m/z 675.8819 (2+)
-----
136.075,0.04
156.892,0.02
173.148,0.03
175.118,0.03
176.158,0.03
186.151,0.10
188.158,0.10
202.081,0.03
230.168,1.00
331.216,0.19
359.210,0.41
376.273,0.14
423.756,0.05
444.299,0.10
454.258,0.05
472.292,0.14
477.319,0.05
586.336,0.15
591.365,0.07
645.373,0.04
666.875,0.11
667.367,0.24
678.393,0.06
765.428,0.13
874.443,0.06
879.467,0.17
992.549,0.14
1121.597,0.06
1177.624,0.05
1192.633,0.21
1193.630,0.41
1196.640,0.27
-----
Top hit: [+229.1629]-ELNSSNTK[+229.1629], probability 0.99
Precursor mass error: -4.7 ppm; Intensity explained: 68%; Bond coverage: 7 of 7; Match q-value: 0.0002
Labelled peaks: 376.273 [y1 +K[+229.1629]] | 477.319 [y2 +T] | 591.365 [y3 +N] | 678.393 [y4 +S] | 765.428 [y5 +S] | 879.467 [y6 +N] | 992.549 [y7 +L] | 359.210 [b1 +[+229.1629]-E] | 472.292 [b2 +L] | 586.336 [b3 +N] | 874.443 [b6 +SSN] | 331.216 [a1] | 444.299 [a2] | 666.875 [precursor-H2O^2] | 667.367 [precursor-NH3^2] | 202.081 [NS internal] | 230.168 [whole tag]

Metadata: Organisms in this study: Mus musculus and Rattus norvegicus. Proteolysis: trypsin. Acquired on Q Exactive HF.